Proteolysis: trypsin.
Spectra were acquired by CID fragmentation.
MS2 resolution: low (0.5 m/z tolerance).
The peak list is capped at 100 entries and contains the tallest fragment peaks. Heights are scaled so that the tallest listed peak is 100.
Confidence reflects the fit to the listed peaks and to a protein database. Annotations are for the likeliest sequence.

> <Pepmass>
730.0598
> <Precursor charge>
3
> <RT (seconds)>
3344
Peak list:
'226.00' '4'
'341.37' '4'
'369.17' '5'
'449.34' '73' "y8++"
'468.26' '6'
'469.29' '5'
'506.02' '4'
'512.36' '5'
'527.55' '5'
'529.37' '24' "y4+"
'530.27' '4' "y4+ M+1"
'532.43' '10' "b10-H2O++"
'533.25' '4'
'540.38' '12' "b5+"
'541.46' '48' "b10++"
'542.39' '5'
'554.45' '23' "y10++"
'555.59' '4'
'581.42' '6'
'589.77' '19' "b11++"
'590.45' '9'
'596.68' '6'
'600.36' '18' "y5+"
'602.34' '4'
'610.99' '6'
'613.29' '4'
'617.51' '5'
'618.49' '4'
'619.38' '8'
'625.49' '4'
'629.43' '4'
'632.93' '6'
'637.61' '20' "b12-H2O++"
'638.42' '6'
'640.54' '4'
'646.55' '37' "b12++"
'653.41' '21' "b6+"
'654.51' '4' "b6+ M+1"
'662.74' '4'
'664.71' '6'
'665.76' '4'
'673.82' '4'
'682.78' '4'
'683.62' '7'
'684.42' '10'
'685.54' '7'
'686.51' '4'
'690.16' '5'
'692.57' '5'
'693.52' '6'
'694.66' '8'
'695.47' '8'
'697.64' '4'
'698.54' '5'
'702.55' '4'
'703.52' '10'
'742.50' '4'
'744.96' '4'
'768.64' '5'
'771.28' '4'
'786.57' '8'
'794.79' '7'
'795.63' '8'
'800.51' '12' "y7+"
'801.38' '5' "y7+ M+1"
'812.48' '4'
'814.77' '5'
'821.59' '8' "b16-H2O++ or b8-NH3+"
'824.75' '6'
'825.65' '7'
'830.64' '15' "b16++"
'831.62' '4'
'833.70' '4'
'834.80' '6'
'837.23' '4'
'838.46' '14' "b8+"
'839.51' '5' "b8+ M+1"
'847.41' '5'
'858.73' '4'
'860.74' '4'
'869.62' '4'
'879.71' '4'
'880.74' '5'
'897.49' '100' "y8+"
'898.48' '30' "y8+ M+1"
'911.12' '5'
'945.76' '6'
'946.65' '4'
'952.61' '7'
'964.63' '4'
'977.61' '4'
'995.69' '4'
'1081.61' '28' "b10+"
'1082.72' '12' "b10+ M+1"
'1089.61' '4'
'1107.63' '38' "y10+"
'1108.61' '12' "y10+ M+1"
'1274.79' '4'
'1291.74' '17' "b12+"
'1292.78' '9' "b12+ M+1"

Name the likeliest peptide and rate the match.
RQLAALGQNEPLPAEAPWAR
Posterior probability: 99%

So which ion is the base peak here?
You are looking at y8+ at m/z 897.49, which corresponds to the last 8 residues (PAEAPWAR), charge 1+.

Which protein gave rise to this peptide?
Rho guanine nucleotide exchange factor 2 (Arhgef2, Q60875, Mus musculus), residues 857 to 876 (other genes whose proteins hold it: 1).